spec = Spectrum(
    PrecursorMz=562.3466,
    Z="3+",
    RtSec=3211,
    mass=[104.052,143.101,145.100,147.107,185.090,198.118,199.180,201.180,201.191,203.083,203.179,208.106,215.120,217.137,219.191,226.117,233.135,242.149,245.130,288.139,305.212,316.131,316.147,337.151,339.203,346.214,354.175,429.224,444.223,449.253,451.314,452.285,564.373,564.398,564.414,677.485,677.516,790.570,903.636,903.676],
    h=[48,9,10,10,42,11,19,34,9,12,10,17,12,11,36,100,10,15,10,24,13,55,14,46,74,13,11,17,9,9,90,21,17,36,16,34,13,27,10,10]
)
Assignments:
451.314	y1
564.398	y2
677.485	y3
790.570	y4
903.636	y5
185.090	b2
316.131	b3
429.224	b4
288.139	a3
339.203	int. LQP
354.175	int. QPQ
444.223	int. AMLQ
452.285	int. PQII
104.052	immonium M
305.212	whole tag
Proposed peptide: (+42.01)-AAMLQPQIILLK(+304.21)
Conf.: 99%
Mods: acetylation on the N-terminus and an iTRAQ 8-plex tag on K12 | Elemental formula: C71[13C]7H137N18[15N]O19S | Precursor mass error: -5.0 ppm | Intensity explained: 52% | Backbone bonds with an ion: 8 of 11 | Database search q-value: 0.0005 | From protein: T-complex protein 1 subunit eta (Ahy_B07g088363, A0A444YEC9) | Protein positions: 2-13 | Order not shown by the fragments: A1-A2, Q5-Q7

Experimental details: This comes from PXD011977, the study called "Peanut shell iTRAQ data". Species of origin: Arachis hypogaea. Conditions of this sample: run type: fraction series; material: shell; extract: high-pH reversed-phase peptide fraction; itraq channels: mixed treatment conditions. Digestion protease: trypsin. Data were collected on TripleTOF 5600.